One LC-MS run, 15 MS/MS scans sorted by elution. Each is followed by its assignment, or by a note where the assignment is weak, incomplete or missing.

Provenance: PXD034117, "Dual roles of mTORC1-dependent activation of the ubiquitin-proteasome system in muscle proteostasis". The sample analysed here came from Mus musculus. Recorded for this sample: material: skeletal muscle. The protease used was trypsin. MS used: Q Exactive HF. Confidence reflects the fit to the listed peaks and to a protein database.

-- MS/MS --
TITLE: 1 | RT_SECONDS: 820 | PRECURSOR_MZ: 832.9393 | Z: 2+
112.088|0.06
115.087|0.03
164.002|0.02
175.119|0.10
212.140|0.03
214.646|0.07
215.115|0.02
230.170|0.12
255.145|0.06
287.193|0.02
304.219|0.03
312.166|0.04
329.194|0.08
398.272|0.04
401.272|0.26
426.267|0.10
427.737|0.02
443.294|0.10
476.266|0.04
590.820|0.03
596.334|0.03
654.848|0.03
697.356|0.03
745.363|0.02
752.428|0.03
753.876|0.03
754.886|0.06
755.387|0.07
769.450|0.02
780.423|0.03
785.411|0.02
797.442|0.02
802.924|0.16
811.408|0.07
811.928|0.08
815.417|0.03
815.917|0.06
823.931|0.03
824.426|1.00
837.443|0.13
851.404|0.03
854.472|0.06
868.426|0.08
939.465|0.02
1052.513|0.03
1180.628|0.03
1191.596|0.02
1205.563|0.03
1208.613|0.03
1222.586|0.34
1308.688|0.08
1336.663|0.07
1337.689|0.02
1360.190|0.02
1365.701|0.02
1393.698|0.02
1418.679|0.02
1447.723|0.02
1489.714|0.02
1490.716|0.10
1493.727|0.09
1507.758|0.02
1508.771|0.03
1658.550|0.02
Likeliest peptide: not identified

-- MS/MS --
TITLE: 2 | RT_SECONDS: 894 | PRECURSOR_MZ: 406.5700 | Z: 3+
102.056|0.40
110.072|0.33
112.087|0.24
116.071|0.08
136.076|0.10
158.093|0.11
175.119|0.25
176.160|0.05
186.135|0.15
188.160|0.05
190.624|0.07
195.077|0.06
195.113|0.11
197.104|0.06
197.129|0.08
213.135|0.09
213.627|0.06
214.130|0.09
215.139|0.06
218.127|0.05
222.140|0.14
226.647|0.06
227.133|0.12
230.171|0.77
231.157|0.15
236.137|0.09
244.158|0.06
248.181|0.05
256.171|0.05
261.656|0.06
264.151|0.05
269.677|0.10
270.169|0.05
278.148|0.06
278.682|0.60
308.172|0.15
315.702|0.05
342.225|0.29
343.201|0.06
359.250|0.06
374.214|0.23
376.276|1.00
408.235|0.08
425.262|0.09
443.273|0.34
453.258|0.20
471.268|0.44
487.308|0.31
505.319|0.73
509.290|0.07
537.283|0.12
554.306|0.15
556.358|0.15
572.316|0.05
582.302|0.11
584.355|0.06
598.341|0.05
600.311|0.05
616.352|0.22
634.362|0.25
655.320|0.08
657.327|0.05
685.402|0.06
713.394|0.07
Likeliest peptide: unknown

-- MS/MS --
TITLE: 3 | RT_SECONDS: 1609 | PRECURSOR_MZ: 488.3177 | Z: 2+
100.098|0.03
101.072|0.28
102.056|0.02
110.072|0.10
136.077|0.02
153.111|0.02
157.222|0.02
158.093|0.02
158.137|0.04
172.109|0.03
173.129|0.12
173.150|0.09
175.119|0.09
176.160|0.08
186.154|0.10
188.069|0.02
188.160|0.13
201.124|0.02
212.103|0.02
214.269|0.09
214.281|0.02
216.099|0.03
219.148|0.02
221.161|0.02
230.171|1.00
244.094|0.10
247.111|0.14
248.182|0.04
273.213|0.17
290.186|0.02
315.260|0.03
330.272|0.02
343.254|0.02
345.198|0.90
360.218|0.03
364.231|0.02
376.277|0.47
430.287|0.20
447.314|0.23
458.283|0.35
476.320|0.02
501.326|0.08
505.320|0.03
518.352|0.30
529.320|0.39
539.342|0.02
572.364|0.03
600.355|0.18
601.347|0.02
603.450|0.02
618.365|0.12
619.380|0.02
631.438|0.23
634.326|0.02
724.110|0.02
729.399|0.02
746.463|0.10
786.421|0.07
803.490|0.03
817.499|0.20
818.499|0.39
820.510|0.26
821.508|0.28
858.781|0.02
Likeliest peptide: not identified

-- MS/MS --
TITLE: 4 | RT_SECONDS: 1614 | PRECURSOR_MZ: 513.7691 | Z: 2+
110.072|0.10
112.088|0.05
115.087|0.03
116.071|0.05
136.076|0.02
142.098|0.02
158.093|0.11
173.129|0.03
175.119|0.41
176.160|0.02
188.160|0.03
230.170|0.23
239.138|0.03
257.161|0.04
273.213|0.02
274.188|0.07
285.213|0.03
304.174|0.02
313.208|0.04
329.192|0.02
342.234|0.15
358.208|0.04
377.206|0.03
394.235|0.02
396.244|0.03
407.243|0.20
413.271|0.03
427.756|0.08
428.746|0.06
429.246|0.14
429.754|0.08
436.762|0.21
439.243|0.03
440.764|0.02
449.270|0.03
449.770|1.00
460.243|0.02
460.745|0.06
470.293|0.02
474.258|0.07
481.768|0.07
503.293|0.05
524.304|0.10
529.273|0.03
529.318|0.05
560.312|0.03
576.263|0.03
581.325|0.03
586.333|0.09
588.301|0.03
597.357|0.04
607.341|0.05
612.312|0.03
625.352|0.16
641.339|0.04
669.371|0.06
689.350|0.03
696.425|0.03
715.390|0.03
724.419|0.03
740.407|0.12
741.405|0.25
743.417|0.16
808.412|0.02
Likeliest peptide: unassigned

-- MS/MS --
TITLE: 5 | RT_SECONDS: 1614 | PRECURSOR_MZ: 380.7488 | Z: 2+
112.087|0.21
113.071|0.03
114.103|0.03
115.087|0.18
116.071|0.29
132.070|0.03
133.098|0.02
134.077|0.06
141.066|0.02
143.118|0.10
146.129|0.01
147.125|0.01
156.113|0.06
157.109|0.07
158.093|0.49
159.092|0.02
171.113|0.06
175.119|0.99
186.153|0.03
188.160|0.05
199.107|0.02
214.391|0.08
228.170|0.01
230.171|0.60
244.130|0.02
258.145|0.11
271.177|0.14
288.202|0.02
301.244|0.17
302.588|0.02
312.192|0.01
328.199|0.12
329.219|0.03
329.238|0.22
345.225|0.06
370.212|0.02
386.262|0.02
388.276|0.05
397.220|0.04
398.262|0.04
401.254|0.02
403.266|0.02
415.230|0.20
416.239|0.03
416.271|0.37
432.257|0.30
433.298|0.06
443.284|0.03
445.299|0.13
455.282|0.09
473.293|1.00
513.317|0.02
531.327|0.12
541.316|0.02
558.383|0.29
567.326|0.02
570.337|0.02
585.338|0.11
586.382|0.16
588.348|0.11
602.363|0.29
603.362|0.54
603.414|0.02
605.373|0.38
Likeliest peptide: not identified

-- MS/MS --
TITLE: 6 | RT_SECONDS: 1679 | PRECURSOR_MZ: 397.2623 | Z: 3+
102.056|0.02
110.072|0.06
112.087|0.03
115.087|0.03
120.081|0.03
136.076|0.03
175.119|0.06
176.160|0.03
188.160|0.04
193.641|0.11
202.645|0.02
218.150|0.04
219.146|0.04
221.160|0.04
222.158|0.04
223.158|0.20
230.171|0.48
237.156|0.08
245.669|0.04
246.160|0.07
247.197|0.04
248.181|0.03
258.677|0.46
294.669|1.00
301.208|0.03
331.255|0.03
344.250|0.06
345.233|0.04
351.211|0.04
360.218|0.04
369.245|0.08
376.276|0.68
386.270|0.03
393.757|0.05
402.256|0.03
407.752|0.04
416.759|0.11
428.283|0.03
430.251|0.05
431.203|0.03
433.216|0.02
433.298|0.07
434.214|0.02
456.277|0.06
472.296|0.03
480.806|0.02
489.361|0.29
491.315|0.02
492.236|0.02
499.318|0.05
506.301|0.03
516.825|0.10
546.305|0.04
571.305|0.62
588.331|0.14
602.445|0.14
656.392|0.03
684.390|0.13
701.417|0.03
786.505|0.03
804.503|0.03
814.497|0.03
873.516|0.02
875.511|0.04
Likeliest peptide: (tmt)-PGGFLLK(tmt) 0.30
Interpreted peaks: [(376.276, "y1"), (230.171, "tag ion"), (489.361, "y2"), (602.445, "y3"), (588.331, "b4"), (701.417, "b5"), (120.081, "imm. F"), (786.505, "a6"), (814.497, "b6")]

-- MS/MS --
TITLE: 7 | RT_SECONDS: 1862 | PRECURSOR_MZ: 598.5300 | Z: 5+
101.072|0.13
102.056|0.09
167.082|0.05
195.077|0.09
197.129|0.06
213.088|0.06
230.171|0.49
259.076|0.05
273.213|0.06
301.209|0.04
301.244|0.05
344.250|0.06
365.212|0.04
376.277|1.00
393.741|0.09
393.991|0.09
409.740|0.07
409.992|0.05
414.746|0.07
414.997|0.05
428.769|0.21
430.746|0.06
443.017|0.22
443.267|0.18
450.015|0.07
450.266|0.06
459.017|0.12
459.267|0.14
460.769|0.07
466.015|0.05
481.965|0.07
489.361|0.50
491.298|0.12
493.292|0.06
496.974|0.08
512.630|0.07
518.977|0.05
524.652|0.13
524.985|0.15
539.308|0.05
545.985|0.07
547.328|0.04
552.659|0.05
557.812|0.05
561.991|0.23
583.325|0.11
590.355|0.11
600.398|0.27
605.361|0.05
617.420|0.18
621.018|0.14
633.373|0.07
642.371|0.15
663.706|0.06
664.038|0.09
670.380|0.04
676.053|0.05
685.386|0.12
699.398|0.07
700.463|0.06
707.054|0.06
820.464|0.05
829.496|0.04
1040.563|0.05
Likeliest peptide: no peptide assigned

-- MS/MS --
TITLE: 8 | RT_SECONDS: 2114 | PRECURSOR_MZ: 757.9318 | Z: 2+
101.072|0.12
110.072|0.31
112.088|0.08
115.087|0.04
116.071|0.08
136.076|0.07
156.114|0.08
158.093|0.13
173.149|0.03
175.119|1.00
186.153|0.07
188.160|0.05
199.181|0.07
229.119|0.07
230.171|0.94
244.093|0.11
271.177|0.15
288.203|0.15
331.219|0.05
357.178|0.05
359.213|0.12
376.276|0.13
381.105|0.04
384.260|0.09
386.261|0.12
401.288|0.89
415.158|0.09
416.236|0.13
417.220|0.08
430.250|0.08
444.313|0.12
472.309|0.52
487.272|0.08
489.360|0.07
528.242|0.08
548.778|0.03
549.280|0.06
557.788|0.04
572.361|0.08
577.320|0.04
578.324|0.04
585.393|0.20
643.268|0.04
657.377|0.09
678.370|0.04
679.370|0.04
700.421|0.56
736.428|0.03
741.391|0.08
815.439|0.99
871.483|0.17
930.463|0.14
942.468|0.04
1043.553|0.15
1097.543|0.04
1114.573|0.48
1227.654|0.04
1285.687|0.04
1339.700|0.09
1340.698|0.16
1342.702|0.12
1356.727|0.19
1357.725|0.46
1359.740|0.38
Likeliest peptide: (tmt)-ELQRENDLLR 0.75
Interpreted peaks: [(175.119, "y1"), (230.171, "tag ion"), (401.288, "y3"), (1114.573, "b7"), (288.203, "y2"), (1043.553, "y8"), (271.177, "y2-NH3"), (158.093, "y1-NH3"), (359.213, "b1"), (101.072, "imm. Q"), (384.260, "y3-NH3"), (112.088, "imm. R-NH3"), (741.391, "y6-H2O"), (572.361, "a3"), (549.280, "b7-NH3++"), (331.219, "a1"), (1097.543, "b7-NH3"), (1227.654, "b8"), (557.788, "b7++"), (548.778, "b7-H2O++")]

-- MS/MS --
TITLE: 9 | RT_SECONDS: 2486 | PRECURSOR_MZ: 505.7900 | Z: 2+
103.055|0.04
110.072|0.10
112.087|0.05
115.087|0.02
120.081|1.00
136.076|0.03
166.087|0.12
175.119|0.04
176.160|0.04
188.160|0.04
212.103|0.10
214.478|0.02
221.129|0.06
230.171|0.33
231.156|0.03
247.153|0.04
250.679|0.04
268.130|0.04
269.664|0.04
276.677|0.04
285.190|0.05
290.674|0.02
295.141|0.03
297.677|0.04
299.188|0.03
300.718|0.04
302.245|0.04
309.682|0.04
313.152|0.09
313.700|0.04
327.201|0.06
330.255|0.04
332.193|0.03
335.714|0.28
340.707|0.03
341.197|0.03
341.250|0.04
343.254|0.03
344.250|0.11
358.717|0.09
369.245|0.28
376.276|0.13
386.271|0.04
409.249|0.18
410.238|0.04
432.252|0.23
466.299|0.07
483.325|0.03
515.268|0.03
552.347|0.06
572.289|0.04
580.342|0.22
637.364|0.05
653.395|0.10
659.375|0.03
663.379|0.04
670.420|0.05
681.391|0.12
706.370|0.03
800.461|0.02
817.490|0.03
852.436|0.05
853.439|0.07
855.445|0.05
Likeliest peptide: no reliable match

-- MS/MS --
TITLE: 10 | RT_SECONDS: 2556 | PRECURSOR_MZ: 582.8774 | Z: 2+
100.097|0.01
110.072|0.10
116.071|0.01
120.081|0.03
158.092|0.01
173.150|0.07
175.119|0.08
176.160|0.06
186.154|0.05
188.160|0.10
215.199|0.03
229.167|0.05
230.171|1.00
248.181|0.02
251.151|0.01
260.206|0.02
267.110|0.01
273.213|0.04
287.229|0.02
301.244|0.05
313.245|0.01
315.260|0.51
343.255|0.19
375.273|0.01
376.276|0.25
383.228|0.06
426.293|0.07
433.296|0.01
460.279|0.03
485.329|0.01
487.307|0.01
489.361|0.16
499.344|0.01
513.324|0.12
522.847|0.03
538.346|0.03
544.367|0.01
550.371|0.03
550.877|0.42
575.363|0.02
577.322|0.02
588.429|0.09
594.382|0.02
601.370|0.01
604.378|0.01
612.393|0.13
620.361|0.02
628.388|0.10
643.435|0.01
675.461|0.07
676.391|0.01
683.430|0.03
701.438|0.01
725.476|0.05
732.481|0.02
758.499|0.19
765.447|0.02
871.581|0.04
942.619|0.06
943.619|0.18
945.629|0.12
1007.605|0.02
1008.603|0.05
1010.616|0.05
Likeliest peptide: no reliable match

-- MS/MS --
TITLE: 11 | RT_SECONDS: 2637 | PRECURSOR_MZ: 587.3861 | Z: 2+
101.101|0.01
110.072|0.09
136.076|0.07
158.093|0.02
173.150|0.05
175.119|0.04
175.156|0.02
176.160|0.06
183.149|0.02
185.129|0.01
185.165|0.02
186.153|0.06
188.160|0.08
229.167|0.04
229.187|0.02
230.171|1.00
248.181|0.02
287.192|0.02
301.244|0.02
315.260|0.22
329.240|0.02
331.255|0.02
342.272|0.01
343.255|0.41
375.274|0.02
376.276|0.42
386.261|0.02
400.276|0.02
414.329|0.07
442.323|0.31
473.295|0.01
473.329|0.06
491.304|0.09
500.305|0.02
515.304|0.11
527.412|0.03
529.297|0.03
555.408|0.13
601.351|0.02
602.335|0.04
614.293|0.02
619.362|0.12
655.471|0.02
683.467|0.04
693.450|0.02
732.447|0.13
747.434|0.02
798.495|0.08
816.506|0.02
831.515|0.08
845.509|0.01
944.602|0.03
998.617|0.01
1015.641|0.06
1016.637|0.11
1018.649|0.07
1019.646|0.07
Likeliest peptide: no peptide assigned

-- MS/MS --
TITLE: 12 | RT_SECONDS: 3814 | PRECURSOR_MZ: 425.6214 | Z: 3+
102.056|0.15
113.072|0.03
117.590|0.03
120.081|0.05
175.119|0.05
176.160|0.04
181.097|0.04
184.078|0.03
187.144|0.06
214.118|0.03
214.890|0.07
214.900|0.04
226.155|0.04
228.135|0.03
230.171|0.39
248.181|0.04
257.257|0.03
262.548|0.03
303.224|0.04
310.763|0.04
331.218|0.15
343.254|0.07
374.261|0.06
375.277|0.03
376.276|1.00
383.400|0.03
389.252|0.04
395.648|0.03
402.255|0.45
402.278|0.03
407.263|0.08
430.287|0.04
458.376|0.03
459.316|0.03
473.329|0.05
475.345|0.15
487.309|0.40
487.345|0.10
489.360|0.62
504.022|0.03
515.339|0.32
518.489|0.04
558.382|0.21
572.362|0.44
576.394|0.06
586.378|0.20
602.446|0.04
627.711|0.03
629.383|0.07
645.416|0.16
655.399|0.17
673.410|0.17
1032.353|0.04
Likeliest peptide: no reliable match

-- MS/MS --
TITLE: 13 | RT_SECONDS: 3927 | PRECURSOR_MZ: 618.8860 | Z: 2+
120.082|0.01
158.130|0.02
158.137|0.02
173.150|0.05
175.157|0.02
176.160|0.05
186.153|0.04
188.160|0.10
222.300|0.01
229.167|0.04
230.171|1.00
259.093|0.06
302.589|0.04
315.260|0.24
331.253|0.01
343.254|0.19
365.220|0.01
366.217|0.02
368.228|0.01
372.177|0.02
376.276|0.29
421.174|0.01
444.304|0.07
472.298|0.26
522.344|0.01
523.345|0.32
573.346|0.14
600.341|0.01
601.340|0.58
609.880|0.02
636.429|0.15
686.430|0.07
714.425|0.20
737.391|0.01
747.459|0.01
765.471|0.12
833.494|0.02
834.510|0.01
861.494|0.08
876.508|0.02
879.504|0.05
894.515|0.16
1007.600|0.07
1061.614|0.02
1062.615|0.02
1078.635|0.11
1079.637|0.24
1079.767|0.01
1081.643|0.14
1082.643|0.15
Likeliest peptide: unidentified

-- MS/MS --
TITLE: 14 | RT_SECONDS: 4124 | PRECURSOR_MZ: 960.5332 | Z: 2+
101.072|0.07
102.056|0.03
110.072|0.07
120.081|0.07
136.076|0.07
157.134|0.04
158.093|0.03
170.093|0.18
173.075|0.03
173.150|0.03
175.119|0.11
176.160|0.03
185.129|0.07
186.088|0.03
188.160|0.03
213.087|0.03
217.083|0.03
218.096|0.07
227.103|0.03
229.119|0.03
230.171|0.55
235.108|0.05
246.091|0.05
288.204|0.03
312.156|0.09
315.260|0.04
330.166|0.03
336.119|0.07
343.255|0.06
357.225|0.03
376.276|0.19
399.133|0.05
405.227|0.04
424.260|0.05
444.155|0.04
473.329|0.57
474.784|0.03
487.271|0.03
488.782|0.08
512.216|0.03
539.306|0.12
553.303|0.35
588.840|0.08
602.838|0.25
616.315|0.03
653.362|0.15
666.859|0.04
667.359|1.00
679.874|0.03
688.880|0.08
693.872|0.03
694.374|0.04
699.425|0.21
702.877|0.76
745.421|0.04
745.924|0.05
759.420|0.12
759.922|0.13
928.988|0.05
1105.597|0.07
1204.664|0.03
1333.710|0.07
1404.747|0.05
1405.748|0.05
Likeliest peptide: no confident match

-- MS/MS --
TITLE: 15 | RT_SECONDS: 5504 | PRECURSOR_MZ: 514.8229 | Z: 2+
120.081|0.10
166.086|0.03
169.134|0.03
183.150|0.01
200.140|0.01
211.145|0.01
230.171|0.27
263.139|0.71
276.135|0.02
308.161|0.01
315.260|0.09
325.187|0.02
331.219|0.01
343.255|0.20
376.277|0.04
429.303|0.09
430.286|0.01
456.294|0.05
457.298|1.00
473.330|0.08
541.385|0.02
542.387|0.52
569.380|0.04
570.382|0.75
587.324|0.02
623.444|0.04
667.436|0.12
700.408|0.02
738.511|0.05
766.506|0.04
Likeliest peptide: unknown